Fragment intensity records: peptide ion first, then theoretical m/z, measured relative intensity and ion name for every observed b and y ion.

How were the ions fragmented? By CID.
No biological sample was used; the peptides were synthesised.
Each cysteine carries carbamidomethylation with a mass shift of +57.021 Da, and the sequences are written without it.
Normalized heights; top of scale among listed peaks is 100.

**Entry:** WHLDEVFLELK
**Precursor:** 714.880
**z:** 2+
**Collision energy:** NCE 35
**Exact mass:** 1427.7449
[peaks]
260.197[8%] (y2)
324.146[55%] (b2)
325.200[10%] (y5 2+)
374.734[1%] (y6 2+)
389.239[5%] (y3)
390.687[2%] (b6 2+)
437.230[19%] (b3)
439.255[1%] (y7 2+)
502.324[7%] (y4)
520.764[2%] (b8 2+)
552.257[5%] (b4)
553.311[2%] (y9 2+)
585.285[4%] (b9 2+)
621.840[56%] (y10 2+)
641.827[4%] (b10 2+)
649.392[13%] (y5)
681.299[7%] (b5)
748.460[8%] (y6)
780.367[10%] (b6)
877.503[13%] (y7)
927.436[8%] (b7)
992.530[35%] (y8)
1040.520[9%] (b8)
1105.614[100%] (y9)
1169.563[18%] (b9)
1242.673[3%] (y10)
1282.647[8%] (b10)

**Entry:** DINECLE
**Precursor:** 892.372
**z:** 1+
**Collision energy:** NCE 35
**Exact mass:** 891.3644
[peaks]
343.161[1%] (b3)
421.175[12%] (y3)
472.204[9%] (b4)
550.218[4%] (y4)
632.234[37%] (b5)
664.261[15%] (y5)
745.319[100%] (b6)
777.345[2%] (y6)

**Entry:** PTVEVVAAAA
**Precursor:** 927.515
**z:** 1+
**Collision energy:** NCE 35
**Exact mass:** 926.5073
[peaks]
427.219[3%] (b4)
526.287[5%] (b5)
625.356[9%] (b6)
696.393[18%] (b7)
767.430[55%] (b8)
838.467[100%] (b9)

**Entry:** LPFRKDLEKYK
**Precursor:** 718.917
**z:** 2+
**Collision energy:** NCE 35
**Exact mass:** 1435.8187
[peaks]
310.176[17%] (y2)
379.221[1%] (b6 2+)
438.271[10%] (y3)
500.285[5%] (b8 2+)
514.314[3%] (b4)
540.314[2%] (y8 2+)
564.332[41%] (b9 2+)
567.314[5%] (y4)
613.848[3%] (y9 2+)
642.409[10%] (b5)
645.864[100%] (b10 2+)
662.375[15%] (y10 2+)
680.398[31%] (y5)
757.436[44%] (b6)
795.425[6%] (y6)
870.520[8%] (b7)
923.520[5%] (y7)
999.562[39%] (b8)
1079.621[1%] (y8)
1127.657[43%] (b9)
1290.720[6%] (b10)

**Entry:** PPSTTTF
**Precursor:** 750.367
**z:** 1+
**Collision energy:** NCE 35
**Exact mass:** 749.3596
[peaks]
267.134[7%] (y2)
282.145[23%] (b3)
368.182[3%] (y3)
383.193[33%] (b4)
469.229[5%] (y4)
484.240[49%] (b5)
556.261[3%] (y5)
585.288[75%] (b6)
653.314[100%] (y6)

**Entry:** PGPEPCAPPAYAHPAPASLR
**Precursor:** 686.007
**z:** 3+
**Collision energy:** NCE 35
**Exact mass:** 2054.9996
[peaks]
252.134[1%] (b3)
381.177[19%] (b4)
424.741[5%] (y8 2+)
460.259[1%] (y9 2+)
478.230[1%] (b5)
541.791[2%] (y10 2+)
543.325[8%] (y5)
577.309[1%] (y11 2+)
614.362[4%] (y6)
625.836[2%] (y12 2+)
638.260[2%] (b6)
673.303[22%] (b13 2+)
674.362[31%] (y13 2+)
709.297[9%] (b7)
711.415[67%] (y7)
757.348[4%] (b15 2+)
789.896[2%] (y15 2+)
838.422[100%] (y16 2+)
848.474[6%] (y8)
903.403[1%] (b9)
919.511[2%] (y9)
941.451[2%] (b19 2+)
951.470[1%] (y18 2+)
974.440[4%] (b10)
979.981[2%] (y19 2+)
1082.574[1%] (y10)
1137.503[2%] (b11)
1208.541[15%] (b12)
1345.599[2%] (b13)
1347.717[1%] (y13)

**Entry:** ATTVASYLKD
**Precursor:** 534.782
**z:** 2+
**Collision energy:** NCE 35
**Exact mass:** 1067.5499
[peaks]
173.092[11%] (b2)
262.140[55%] (y2)
274.140[5%] (b3)
373.208[32%] (b4)
375.224[18%] (y3)
398.216[4%] (y7 2+)
444.245[38%] (b5)
448.740[46%] (y8 2+)
468.263[96%] (b9 2+)
499.264[32%] (y9 2+)
625.319[62%] (y5)
694.341[14%] (b7)
696.356[100%] (y6)
795.425[27%] (y7)
807.425[79%] (b8)
896.472[64%] (y8)
935.520[66%] (b9)